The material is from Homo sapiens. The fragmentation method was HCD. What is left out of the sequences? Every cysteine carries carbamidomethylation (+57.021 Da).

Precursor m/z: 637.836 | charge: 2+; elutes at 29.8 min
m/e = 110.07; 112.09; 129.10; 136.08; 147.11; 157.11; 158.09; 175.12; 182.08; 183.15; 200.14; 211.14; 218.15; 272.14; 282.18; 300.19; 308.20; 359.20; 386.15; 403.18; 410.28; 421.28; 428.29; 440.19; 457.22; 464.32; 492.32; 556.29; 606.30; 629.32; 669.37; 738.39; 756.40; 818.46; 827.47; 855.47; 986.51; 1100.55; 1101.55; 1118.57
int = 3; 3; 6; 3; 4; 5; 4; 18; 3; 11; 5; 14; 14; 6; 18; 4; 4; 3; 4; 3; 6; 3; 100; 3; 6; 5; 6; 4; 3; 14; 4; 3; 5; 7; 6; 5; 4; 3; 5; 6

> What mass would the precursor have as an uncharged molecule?
Neutral mass: 1273.657 Da; formula: (m/z − 1.00728) × 2.

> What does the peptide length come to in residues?
11 residues long.

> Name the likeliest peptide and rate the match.
- RGNEVISVMNR 99%

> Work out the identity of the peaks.
internal VIS-H2O = 282.18 | y1 = 175.12 | prec-NH3 2+ = 629.32 | y7 = 818.46 | a8 = 827.47 | y10 = 1118.57 | y2-NH3 = 272.14 | b4 = 457.22 | y1-H2O = 157.11 | b7 = 756.40 | b8 = 855.47 | y10-NH3 = 1101.55 | b6 = 669.37 | y1-NH3 = 158.09 | b9 = 986.51 | internal VIS = 300.19 | b5 = 556.29 | b7-H2O = 738.39 | b4-NH3 = 440.19 | y3-NH3 = 403.18 | y5 = 606.30 | imm(R-NH3) = 112.09 | b10 = 1100.55

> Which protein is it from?
Alkaline phosphatase, placental type (ALPP, P05187), residues 147 to 157 (shared; other genes: 2).